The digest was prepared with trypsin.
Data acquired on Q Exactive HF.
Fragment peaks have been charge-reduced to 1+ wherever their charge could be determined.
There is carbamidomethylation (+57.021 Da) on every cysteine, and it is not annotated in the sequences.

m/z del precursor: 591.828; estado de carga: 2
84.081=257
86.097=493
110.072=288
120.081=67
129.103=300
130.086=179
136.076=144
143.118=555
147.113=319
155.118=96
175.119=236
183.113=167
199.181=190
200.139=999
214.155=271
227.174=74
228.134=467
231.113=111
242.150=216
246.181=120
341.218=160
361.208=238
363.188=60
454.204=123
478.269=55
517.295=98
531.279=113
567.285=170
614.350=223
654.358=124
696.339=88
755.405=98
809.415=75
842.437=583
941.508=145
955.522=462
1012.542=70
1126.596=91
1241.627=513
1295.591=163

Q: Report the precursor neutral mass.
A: 1181.641 Da, the result of (m/z minus 1.00728) times 2.

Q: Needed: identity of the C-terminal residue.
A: That is lysine (K).

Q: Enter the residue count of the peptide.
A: 10 residues.

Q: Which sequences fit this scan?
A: NLISTHQLEK - 0.99

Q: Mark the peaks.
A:
147.113 y1
517.295 y4
654.358 y5
755.405 y6
842.437 y7
955.522 y8
478.269 y8^2
228.134 b2
341.218 b3
129.103 y1-H2O
130.086 y1-NH3
200.139 a2
199.181 int LI-CO
214.155 int QL-CO
227.174 int LI
242.150 int QL
454.204 int STHQ
84.081 imm. K-NH3
86.097 imm. L/I
110.072 imm. H

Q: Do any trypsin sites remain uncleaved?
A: Zero missed sites.

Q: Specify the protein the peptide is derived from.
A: 2-oxoglutarate reductase (BJF96_g5875, A0A2J8F126), residues 267 to 276.

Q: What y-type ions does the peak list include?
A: y1, y4, y5, y6, y7 and y8.

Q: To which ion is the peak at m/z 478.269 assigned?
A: You are looking at y8^2 at m/z 478.269, which corresponds to the last 8 residues (ISTHQLEK), charge 2+.